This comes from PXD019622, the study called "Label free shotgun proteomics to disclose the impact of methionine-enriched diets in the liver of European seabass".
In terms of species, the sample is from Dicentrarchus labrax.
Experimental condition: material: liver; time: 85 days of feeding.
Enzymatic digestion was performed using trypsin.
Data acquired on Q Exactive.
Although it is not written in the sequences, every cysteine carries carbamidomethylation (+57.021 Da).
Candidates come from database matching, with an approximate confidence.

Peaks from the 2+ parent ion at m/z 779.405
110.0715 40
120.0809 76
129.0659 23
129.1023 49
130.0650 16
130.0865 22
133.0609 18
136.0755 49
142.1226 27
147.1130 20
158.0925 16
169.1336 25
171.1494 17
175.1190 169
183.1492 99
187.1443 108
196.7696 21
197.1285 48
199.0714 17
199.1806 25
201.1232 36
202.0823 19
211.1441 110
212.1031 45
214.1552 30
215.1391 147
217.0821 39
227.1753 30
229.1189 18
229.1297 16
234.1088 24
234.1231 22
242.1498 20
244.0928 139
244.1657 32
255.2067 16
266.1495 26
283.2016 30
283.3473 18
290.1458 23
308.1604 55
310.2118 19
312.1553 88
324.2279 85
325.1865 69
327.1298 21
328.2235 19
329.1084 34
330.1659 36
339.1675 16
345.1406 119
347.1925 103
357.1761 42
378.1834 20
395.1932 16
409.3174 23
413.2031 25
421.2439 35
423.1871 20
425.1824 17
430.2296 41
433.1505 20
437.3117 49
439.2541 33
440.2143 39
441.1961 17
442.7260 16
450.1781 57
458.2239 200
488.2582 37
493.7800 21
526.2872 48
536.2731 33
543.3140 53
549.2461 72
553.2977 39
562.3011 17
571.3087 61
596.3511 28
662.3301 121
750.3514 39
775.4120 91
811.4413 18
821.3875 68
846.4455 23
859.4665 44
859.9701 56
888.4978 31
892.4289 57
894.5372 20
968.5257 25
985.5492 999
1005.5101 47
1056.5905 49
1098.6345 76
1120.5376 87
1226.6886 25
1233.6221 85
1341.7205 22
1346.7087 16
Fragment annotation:
mz,ion
120.0809,imm. F
158.0925,y1-NH3
175.1190,y1
212.1031,b2
308.1604,b3-NH3
325.1865,b3
421.2439,b4-NH3
488.2582,y4
536.2731,b5-NH3
553.2977,b5
750.3514,y6
821.3875,y7
892.4289,y8
1005.5101,y9
1120.5376,y10
1233.6221,y11
1346.7087,y12
Possible peptides: {"NPILDLAAFDQQGR": "99%"}
Mods: none | Molecular formula: C68H108N20O22 | Intensity explained: 18% | Cleavages seen: 9 of 13 | From protein: Nucleoporin 210 (nup210, A0A8P4KN20) | Location: 782-795 | Observed mass: 1556.795 Da | Order not fixed by the main ion series: N1-P2, F9-D10, Q11-G13